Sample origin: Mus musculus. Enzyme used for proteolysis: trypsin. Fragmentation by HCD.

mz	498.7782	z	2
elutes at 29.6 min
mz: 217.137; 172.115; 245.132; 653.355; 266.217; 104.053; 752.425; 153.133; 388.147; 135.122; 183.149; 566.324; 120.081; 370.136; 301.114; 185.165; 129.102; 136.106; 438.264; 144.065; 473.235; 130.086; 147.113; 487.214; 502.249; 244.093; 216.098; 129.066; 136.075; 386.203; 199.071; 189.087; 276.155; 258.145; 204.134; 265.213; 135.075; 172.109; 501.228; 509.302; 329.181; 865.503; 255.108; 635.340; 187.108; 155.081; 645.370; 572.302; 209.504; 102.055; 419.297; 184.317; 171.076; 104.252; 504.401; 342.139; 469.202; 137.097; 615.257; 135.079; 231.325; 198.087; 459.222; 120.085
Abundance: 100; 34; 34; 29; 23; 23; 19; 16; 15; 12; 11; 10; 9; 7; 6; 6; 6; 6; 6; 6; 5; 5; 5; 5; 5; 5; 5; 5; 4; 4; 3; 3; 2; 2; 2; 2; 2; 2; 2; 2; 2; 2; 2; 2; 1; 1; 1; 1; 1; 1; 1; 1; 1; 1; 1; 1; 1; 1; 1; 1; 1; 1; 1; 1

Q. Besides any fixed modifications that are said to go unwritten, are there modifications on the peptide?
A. Yes (a heavy SILAC label on K10).

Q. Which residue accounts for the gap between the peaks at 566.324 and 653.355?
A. The observed gap, 87.031, agrees with the residue mass of serine (S), 87.032.

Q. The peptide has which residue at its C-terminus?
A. Lysine, i.e. K.

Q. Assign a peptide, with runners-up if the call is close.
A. MLVSGAGDIK(+6) (99%)

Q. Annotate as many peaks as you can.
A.
- y1 +K(+6), 153.133
- y2 +I, 266.217
- y4 +GD, 438.264
- y5 +A, 509.302
- y6 +G, 566.324
- y7 +S, 653.355
- y8 +V, 752.425
- y9 +L, 865.503
- b2 +ML, 245.132
- y1-H2O, 135.122
- y1-NH3, 136.106
- y7-H2O, 635.340
- a2, 217.137
- int. GA, 129.066
- int. VS, 187.108
- int. SGA-H2O, 198.087
- int. SGA, 216.098
- int. AGD, 244.093
- int. GAGD, 301.114
- imm. M, 104.053

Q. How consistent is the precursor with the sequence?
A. Compared with the calculated m/z (498.7781), the error amounts to +0.2 ppm.

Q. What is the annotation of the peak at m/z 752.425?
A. m/z 752.425 is y8: the last 8 residues (VSGAGDIK), charge 1+.